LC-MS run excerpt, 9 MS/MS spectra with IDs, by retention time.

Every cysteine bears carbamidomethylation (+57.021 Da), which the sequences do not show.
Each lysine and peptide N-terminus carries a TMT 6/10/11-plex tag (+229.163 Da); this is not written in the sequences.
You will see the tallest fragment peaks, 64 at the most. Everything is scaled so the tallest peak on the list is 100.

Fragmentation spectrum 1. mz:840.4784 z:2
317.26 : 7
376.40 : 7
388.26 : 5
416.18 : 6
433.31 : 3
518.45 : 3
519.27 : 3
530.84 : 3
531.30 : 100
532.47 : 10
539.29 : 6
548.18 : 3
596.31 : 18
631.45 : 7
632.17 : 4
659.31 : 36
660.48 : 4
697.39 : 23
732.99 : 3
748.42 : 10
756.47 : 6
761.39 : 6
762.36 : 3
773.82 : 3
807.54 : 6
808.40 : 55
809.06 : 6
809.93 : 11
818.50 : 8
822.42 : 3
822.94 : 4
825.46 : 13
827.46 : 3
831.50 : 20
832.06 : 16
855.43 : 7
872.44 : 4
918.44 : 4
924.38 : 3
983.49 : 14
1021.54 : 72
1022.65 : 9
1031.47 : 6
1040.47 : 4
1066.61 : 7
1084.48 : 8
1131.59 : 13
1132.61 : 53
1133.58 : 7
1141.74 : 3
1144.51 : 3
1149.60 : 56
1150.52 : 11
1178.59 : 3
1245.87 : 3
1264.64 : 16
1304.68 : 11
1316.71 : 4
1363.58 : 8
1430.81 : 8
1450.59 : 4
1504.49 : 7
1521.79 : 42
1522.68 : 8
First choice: SVDQPVQTGYK, 99%
Explained intensity: 74% | Protein: ATP synthase subunit alpha (atpA, P0ABB2) | Position in protein: 141-151 | Taxon: Escherichia coli
Marked peaks: 317.26 is b1; 388.26 is a2; 416.18 is b2; 531.30 is b3; 532.47 is b3 isotope; 539.29 is y2; 596.31 is y3; 631.45 is a4; 659.31 is b4; 660.48 is b4 isotope; 697.39 is y4; 756.47 is b5; 807.54 is y5-H2O; 808.40 is y5-NH3; 825.46 is y5; 827.46 is a6; 831.50 is p-H2O^2+; 855.43 is b6; 983.49 is b7; 1021.54 is y7; 1022.65 is y7 isotope; 1066.61 is b8-H2O; 1084.48 is b8; 1131.59 is y8-H2O; 1132.61 is y8-NH3; 1133.58 is y8-NH3 isotope; 1149.60 is y8; 1150.52 is y8 isotope; 1264.64 is y9; 1304.68 is b10

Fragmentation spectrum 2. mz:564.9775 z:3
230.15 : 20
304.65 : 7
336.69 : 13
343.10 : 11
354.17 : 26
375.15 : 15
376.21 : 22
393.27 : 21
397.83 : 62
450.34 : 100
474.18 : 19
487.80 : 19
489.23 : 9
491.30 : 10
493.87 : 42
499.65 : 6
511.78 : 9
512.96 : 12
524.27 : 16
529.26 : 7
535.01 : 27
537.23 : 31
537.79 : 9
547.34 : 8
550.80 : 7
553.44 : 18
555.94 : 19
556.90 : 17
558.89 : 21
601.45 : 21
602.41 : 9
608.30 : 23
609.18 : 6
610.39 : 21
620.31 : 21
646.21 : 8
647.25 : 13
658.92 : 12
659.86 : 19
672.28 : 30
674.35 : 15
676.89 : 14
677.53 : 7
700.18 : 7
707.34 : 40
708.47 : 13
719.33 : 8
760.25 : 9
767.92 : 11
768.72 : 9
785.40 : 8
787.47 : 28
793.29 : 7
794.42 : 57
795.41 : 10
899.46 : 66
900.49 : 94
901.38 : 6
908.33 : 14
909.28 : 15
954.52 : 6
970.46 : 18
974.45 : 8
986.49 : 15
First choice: SYQVSPNDVVSIR, 85%
Explained intensity: 43% | Protein: Small ribosomal subunit protein uS4 (rpsD, P0A7W0) | Position in protein: 134-146 | Taxon: Escherichia coli
Marked peaks: 304.65 is b3^2+; 375.15 is y3; 397.83 is b5^2+; 450.34 is y8^2+; 474.18 is y4; 493.87 is y9^2+; 601.45 is b9-H2O^2+; 608.30 is b3; 609.18 is b3 isotope; 610.39 is b9^2+; 659.86 is b10^2+; 707.34 is b4; 708.47 is b4 isotope; 785.40 is y7-NH3; 794.42 is b5; 795.41 is b5 isotope; 899.46 is y8; 986.49 is y9

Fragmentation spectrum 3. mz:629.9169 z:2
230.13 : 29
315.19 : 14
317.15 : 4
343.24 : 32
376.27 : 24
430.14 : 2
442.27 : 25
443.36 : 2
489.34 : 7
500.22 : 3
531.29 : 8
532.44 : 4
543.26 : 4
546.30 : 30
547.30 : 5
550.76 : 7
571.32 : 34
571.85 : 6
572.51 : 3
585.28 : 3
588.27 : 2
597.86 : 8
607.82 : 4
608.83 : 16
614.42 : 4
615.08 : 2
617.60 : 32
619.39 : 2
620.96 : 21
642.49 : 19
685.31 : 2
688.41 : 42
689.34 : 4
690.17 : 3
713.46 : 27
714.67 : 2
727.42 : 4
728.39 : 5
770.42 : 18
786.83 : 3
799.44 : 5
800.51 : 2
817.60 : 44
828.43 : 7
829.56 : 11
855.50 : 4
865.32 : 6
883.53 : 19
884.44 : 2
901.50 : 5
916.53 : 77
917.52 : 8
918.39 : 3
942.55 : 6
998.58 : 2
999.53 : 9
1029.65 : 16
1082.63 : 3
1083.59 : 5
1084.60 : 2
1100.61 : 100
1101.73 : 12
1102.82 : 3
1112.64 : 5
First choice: IVEAAGLK, 99%
Explained intensity: 61% | Protein: 2-iminobutanoate/2-iminopropanoate deaminase (ridA, P0AF93) | Position in protein: 60-67 | Taxon: Escherichia coli
Marked peaks: 315.19 is a1; 343.24 is b1; 376.27 is y1; 442.27 is b2; 443.36 is b2 isotope; 489.34 is y2; 543.26 is a3; 546.30 is y3; 547.30 is y3 isotope; 571.32 is b3; 614.42 is a4; 617.60 is y4; 620.96 is p-H2O^2+; 642.49 is b4; 688.41 is y5; 689.34 is y5 isotope; 713.46 is b5; 770.42 is b6; 799.44 is y6-H2O; 817.60 is y6; 855.50 is a7; 883.53 is b7; 884.44 is b7 isotope; 916.53 is y7; 917.52 is y7 isotope

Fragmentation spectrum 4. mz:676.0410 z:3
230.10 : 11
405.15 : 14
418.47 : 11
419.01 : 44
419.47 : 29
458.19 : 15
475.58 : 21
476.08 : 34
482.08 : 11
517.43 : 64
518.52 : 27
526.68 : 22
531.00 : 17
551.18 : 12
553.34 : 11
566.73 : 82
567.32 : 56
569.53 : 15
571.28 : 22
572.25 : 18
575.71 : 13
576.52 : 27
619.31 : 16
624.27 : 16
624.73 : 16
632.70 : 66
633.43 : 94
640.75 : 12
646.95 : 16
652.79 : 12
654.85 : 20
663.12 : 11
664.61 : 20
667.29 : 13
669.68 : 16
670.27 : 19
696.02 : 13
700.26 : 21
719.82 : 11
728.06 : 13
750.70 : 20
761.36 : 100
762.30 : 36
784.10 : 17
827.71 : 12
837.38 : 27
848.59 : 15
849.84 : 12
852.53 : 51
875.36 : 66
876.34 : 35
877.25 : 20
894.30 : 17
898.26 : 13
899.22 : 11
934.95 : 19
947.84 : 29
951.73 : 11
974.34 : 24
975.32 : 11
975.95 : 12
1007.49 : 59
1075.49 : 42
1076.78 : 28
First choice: VIEEHITVNPSSPAFR with an M+1 precursor, 99%
Explained intensity: 40% | Protein: Toxin YhaV (yhaV, P64595) | Position in protein: 55-70 | Taxon: Escherichia coli
Marked peaks: 476.08 is b6^2+; 566.73 is b8-H2O^2+ or y15^3+; 571.28 is b3; 575.71 is b8^2+; 632.70 is b9^2+; 669.68 is p-H2O^3+; 700.26 is b4; 728.06 is y13^2+; 761.36 is y7; 762.30 is y7 isotope; 837.38 is b5; 852.53 is b14^2+; 875.36 is y8; 876.34 is y8 isotope; 974.34 is y9; 975.32 is y9 isotope; 1075.49 is y10

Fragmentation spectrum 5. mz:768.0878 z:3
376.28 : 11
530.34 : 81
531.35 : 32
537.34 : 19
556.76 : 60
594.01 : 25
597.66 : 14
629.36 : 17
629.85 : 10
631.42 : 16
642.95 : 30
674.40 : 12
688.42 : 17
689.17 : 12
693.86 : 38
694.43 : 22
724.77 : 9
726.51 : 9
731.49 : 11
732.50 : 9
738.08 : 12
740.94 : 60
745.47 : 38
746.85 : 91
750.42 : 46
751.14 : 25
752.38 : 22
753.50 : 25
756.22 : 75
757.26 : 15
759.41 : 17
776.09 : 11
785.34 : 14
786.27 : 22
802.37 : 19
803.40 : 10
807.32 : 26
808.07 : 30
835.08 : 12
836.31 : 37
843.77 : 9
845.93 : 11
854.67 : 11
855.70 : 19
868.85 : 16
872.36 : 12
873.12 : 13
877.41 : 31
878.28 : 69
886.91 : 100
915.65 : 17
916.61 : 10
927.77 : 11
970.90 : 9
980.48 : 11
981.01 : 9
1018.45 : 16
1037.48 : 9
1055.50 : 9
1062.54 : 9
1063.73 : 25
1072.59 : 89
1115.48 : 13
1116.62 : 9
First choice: GM[Oxidation]PLYEHIAELNGTPGK with an M+1 precursor, 85%; or GM[Oxidation]PLYEHIAELN[Deamidated]GTPGK, 10%
Either deamidation, or the instrument picked a heavier isotope.
Explained intensity: 35% | Protein: Enolase (eno, P0A6Q1) | Position in protein: 127-143 | Taxon: Escherichia coli
Marked peaks, taking the likeliest candidate: 376.28 is y1; 530.34 is y3; 531.35 is y3 isotope; 537.34 is b7^2+; 594.01 is b8^2+; 629.36 is b9^2+; 631.42 is y4; 688.42 is y5; 693.86 is b10^2+; 750.42 is b11^2+; 802.37 is y6; 803.40 is y6 isotope; 807.32 is b5 or b12^2+; 836.31 is b13^2+; 886.91 is b14^2+; 915.65 is y7; 916.61 is y7 isotope; 1055.50 is b7-H2O; 1115.48 is y9; 1116.62 is y9 isotope

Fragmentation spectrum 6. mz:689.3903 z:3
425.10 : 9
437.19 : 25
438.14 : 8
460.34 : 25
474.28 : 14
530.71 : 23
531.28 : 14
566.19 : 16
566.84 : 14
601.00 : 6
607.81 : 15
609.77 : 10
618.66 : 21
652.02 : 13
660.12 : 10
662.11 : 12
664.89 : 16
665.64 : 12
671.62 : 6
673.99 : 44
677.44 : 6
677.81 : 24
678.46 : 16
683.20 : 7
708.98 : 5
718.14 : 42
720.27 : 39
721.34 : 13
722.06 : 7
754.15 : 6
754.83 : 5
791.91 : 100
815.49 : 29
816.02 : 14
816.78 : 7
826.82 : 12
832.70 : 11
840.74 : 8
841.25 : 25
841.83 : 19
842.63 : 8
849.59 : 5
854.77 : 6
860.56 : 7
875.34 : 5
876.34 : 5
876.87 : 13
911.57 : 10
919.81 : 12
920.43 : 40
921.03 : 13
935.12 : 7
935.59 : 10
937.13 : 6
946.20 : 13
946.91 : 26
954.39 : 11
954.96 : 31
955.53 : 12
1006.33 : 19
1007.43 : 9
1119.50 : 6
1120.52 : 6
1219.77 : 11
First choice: KFNVLASQPADFDR, 99%
Explained intensity: 29% | Protein: Ribose import binding protein RbsB (rbsB, P02925) | Position in protein: 178-191 | Taxon: Escherichia coli
Marked peaks: 425.10 is y7^2+ or b3^2+; 437.19 is y3; 438.14 is y3 isotope; 474.28 is b4^2+; 530.71 is b5^2+; 609.77 is y11^2+ or b7^2+; 664.89 is b8-H2O^2+; 673.99 is b8^2+; 720.27 is y6; 721.34 is y6 isotope; 815.49 is b11^2+; 946.91 is b13^2+; 1006.33 is y9; 1007.43 is y9 isotope; 1119.50 is y10

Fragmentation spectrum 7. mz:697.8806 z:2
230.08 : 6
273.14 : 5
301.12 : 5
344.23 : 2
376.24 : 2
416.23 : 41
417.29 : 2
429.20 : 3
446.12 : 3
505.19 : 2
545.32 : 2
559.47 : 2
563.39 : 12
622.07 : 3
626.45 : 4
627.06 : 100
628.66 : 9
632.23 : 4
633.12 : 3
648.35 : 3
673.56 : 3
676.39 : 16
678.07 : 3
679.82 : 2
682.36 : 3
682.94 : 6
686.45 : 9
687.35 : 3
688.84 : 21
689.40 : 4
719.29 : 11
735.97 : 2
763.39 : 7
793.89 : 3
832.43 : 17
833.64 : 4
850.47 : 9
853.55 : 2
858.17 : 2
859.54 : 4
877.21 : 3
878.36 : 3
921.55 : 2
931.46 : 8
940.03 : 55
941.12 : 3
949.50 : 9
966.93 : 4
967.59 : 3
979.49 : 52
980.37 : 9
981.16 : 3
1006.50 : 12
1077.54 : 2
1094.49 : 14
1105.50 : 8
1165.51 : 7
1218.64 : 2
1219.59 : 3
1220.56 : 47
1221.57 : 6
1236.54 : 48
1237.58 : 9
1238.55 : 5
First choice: ADFLSSVGVDR, 99%
Explained intensity: 48% | Protein: Ribose-phosphate pyrophosphokinase (prs, P0A719) | Position in protein: 114-124 | Taxon: Escherichia coli
Marked peaks: 301.12 is b1; 416.23 is b2; 417.29 is b2 isotope; 429.20 is y4-NH3; 446.12 is y4; 563.39 is b3; 632.23 is y6; 648.35 is a4; 676.39 is b4; 688.84 is p-H2O^2+; 719.29 is y7; 763.39 is b5; 832.43 is y8; 850.47 is b6; 931.46 is b7-H2O; 949.50 is b7; 979.49 is y9; 980.37 is y9 isotope; 1006.50 is b8; 1094.49 is y10; 1105.50 is b9; 1220.56 is b10; 1221.57 is b10 isotope

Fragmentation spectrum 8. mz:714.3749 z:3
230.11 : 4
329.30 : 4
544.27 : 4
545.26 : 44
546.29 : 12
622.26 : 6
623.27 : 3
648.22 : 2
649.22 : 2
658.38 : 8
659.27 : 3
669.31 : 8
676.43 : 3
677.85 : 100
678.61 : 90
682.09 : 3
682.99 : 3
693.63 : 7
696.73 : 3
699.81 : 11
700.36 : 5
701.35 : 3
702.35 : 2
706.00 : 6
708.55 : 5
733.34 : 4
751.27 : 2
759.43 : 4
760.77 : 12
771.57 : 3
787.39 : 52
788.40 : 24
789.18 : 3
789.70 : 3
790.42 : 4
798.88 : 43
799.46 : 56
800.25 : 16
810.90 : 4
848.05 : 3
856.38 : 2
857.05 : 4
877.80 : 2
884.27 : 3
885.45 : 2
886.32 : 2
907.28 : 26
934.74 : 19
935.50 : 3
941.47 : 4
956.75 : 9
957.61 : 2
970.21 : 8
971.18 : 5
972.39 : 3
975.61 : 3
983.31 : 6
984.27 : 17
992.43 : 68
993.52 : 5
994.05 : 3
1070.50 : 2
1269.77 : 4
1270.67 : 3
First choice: VTDIEPGLVGGTEFSNVR with a sodium ion in place of a proton (+21.982 Da) (unlocalised), 90%
Protein: NADP-dependent 3-hydroxy acid dehydrogenase YdfG (ydfG, Q8X505) | Position in protein: 172-189 | Taxon: Escherichia coli
Marked peaks: 329.30 is b1; 544.27 is y10^2+; 545.26 is b3; 546.29 is b3 isotope; 622.26 is y5; 623.27 is y5 isotope; 658.38 is b4; 659.27 is b4 isotope; 669.31 is y13-NH3^2+ or y13-H2O^2+; 677.85 is y13^2+; 760.77 is b13^2+; 787.39 is b5; 788.40 is b5 isotope; 798.88 is y15^2+; 907.28 is y17^2+; 934.74 is b16^2+; 941.47 is b7; 984.27 is b17^2+

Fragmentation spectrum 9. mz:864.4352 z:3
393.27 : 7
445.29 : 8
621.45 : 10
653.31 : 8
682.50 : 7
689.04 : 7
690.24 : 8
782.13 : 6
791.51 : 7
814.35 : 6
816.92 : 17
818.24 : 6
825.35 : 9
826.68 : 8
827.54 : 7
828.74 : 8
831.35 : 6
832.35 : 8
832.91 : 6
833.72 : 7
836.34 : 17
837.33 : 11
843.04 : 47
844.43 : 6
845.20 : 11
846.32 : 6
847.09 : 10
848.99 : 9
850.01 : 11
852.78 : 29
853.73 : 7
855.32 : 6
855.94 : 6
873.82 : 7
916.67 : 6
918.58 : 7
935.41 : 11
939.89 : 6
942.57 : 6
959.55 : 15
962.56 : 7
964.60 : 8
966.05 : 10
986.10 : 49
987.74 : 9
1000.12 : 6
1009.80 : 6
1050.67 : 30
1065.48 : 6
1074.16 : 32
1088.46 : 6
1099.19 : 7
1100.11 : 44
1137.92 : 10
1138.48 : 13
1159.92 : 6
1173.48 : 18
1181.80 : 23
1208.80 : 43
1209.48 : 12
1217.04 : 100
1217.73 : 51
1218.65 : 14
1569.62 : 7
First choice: YVESQVYQGVVENLASEQAAR and a sodium ion in place of a proton (+21.982 Da), position not fixed by the fragments, 90%
Protein: ATP synthase gamma chain (atpG, P0ABA8) | Position in protein: 223-243 | Taxon: Escherichia coli
Marked peaks: 393.27 is b1; 445.29 is y4; 621.45 is b3; 690.24 is b4-H2O; 816.92 is b12^2+; 828.74 is y15^2+; 836.34 is b5; 837.33 is b5 isotope; 845.20 is y8; 846.32 is y8 isotope; 873.82 is b13^2+; 935.41 is b6; 959.55 is y9; 966.05 is b15^2+; 986.10 is y18^2+; 1050.67 is y19^2+; 1074.16 is b17^2+; 1100.11 is y20^2+; 1138.48 is b18^2+; 1173.48 is b19^2+; 1208.80 is b20^2+

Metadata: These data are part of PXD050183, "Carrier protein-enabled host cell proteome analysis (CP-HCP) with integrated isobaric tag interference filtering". The sample derives from Escherichia coli. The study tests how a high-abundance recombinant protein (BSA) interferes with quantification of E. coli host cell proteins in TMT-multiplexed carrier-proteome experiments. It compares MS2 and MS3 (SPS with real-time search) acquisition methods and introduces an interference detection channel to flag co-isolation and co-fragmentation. Conditions of this sample: strain: DH5-alpha; material: cell lysate digest; medium: LB broth. Proteins were proteolysed with trypsin. The mass spectrometer used was Orbitrap Fusion, with CID as the fragmentation method. Fragment m/z values are accurate only to about 0.5.